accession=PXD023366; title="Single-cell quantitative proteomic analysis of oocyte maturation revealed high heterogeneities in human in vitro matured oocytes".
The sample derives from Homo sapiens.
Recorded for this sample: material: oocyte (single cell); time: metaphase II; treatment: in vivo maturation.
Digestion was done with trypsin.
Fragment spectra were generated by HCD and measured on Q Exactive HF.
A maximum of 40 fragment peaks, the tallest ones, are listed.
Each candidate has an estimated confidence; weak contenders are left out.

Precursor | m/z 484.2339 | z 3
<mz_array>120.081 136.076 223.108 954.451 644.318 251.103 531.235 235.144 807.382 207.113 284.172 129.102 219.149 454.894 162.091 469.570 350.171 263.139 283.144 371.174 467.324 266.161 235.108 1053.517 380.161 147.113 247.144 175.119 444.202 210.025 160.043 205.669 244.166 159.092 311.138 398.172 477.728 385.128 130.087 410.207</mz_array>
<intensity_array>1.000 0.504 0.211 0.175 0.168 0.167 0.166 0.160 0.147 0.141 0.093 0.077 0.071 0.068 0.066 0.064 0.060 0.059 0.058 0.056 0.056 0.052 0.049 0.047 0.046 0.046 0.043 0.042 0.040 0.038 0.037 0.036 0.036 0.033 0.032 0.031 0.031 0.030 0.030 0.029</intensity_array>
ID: FSYVFYLSC[+57.0215]HK
Assignment confidence: very high, 99%
Elemental formula: C70H95N15O17S
Precursor error: +3.3 ppm
Bonds covered: 7 of 10
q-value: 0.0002
Source protein: NACHT, LRR and PYD domains-containing protein 13 (NLRP13, Q86W25)
Organism: Homo sapiens
Measured neutral mass: 1449.680 Da
Explained peaks: [(120.081, "immonium F"), (136.076, "immonium Y"), (223.108, "internal SY-CO"), (954.451, "y(7)"), (251.103, "internal SY"), (531.235, "y(4)"), (235.144, "internal YV-CO"), (207.113, "a(2)"), (284.172, "y(2)"), (129.102, "y(1)-H2O"), (219.149, "internal VF-CO"), (350.171, "internal SYV"), (263.139, "internal YV"), (283.144, "internal FY-CO"), (266.161, "y(2)-H2O"), (235.108, "b(2)"), (1053.517, "y(8)"), (380.161, "b(3)-H2O"), (147.113, "y(1)"), (247.144, "internal VF"), (444.202, "y(3)"), (311.138, "internal FY"), (398.172, "b(3)"), (477.728, "y(7)++"), (385.128, "internal SC[+57.0215]H"), (130.087, "y(1)-NH3"), (410.207, "internal YVF")]